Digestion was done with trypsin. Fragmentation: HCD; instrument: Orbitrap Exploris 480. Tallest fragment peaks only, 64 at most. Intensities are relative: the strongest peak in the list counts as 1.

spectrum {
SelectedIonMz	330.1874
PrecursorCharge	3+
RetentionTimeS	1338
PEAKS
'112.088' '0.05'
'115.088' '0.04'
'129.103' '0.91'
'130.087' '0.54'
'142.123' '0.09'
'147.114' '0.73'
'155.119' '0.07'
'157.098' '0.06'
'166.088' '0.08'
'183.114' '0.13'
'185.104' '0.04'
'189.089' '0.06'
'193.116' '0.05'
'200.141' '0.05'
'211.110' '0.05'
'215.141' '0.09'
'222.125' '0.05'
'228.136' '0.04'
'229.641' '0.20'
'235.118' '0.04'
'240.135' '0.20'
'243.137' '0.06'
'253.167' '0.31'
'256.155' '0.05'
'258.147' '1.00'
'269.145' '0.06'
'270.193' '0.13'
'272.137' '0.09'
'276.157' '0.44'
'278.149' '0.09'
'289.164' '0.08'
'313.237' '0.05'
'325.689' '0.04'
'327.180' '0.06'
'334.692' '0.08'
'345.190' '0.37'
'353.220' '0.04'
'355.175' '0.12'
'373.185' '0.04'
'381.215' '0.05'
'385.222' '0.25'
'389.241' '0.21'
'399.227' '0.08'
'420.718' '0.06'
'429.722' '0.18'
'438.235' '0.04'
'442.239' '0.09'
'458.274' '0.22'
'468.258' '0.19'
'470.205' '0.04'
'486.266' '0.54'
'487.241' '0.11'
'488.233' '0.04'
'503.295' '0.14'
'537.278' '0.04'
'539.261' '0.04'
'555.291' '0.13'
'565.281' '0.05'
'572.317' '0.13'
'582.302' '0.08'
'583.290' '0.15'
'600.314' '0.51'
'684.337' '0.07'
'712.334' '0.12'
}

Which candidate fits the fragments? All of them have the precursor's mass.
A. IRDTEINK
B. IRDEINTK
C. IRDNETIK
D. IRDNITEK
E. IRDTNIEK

E - IRDTNIEK.

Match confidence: 0.99
Peaks accounted for: immonium R-NH3 112.088; y1-H2O 129.103; y1-NH3 130.087; y1 147.114; b3++ 193.116; int(NI-CO) 200.141; int(IE-CO) 215.141; int(NI) 228.136; int(IE) 243.137; b2-NH3 253.167; y2-H2O 258.147; b2 270.193; int(RD) 272.137; y2 276.157; int(RDT-H2O) 355.175; int(RDT) 373.185; b3 385.222; y3 389.241; y7-NH3++ 429.722; y7++ 438.235; a4 458.274; b4-H2O 468.258; b4 486.266; a5 572.317; b5-H2O 582.302; b5-NH3 583.290; b5 600.314